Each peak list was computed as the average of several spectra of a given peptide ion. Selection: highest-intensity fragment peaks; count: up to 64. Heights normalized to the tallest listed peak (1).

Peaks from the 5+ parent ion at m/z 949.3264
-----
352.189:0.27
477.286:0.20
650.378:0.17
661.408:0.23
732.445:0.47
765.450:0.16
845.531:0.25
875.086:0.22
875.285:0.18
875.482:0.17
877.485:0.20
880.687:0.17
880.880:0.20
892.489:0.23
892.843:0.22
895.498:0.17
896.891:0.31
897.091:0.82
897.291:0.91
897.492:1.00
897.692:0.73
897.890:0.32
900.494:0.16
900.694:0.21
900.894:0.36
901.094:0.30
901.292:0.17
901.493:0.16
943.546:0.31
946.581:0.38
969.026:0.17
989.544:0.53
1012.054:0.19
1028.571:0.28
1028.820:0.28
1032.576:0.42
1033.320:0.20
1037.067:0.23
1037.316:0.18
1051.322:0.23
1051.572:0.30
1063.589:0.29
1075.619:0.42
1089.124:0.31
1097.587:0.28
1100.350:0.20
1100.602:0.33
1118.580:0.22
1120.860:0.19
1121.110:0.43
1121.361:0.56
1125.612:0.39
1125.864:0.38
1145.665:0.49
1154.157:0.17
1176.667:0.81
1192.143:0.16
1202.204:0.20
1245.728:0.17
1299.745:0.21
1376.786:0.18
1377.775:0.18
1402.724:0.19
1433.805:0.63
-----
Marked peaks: y(41)^5+ = 875.285; b(20)^2+ = 1063.589; b(22)^2+ +WA = 1192.143; y(41)^5+ M+1 = 875.482
Peptide call: C(pyrocam)VKPPIVIGDISRPAPITVEWAKYAQSLTDKPVKGMLTGPVTIL
How sure: low

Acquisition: The sample was obtained from Escherichia coli. Fragmentation: HCD.